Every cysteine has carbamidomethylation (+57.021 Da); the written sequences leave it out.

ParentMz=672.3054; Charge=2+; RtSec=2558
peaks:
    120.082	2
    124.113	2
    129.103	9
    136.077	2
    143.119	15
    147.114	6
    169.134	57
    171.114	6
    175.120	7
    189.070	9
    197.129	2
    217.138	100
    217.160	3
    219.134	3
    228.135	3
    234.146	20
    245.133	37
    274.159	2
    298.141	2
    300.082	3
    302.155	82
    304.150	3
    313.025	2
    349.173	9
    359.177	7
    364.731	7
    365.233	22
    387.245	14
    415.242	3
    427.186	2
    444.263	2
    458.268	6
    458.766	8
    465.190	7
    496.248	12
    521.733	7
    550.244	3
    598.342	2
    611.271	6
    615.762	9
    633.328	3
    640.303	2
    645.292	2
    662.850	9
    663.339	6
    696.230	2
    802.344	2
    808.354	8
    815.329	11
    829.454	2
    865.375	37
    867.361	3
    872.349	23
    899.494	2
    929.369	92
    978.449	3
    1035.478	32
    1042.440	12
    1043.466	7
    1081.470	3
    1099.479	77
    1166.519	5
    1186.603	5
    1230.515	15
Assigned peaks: imm(F) at 120.08 | y(1)-H2O at 129.10 | internal GL-CO at 143.12 | y(1) at 147.11 | internal GL at 171.11 | internal MG at 189.07 | a(2) at 217.14 | internal GLG at 228.14 | y(2) at 234.15 | b(2) at 245.13 | a(3) at 274.16 | b(3) at 302.16 | y(3) at 349.17 | internal MGLG at 359.18 | a(4) at 387.25 | b(4) at 415.24 | y(9)++ at 465.19 | y(4) at 496.25 | y(10)++ at 521.73 | y(11)++ at 550.24 | y(5) at 611.27 | y(12)++ at 615.76 | precursor-CH4SO++ at 640.30 | y(8)-CH4SO at 808.35 | y(7) at 815.33 | y(9)-CH4SO at 865.38 | y(8) at 872.35 | y(9) at 929.37 | y(11)-CH4SO at 1035.48 | y(11)-H2O at 1081.47 | y(11) at 1099.48 | y(12)-CH4SO at 1166.52 | y(12) at 1230.52
Peptide matches:
1. IMGLGGGM(ox)DFDSK, very high
Explained intensity: 78%
Cleavages seen: 11 of 12
From protein: NAD-dependent protein deacetylase sirtuin-2 (SIRT2, Q8IXJ6)
Protein positions: 300-312
Precursor neutral mass: 1342.596 Da
Stretches of unproven order: G7-M8

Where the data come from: The sample was obtained from Homo sapiens. Fragmentation: HCD.